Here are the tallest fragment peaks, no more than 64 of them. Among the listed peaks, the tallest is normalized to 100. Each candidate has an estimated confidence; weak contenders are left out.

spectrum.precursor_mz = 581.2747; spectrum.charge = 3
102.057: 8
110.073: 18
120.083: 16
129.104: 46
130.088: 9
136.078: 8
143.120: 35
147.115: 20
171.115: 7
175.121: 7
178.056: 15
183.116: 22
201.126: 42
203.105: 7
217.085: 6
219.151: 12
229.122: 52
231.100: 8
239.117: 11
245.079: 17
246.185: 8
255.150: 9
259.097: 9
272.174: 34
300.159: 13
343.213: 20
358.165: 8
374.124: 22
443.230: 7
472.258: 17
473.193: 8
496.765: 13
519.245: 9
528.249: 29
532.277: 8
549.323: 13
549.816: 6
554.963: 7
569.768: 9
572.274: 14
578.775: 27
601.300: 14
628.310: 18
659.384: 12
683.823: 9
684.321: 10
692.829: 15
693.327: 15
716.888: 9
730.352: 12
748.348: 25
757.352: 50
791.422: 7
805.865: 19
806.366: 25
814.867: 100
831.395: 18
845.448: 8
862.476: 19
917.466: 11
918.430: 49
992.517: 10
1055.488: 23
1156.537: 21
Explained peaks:
mz,ion
175.121,y1
272.174,y2
343.213,y3
472.258,y4
601.300,y5
730.352,y6
831.395,y7
918.430,y8
1055.488,y9
528.249,y9^2
1156.537,y10
578.775,y10^2
628.310,y11^2
692.829,y12^2
757.352,y13^2
814.867,y14^2
229.122,b2
358.165,b3
255.150,y2-NH3
519.245,y9-H2O^2
569.768,y10-H2O^2
683.823,y12-H2O^2
684.321,y12-NH3^2
748.348,y13-H2O^2
805.865,y14-H2O^2
201.126,a2
203.105,int. TE-CO
217.085,int. DE-CO
231.100,int. TE
239.117,int. TH
245.079,int. DE
259.097,int. EE
374.124,int. DEE
473.193,int. DEEV
102.057,E immonium
110.073,H immonium
693.327,y12^2 iso1
806.366,y14-H2O^2 iso1
Match: IDEEVTHSTEEEAPR - confident
Monoisotopic mass: 1740.7802 Da; Error: +12.6 ppm; Intensity explained: 69%; Backbone bonds with an ion: 14 of 14; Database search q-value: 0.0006; Peptide ends: one end was not made by the enzyme; Residues whose order the peaks leave open: none

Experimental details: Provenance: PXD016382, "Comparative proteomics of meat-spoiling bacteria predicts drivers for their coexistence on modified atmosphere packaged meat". Digestion protease: trypsin. Measured on Q Exactive HF-X (HCD).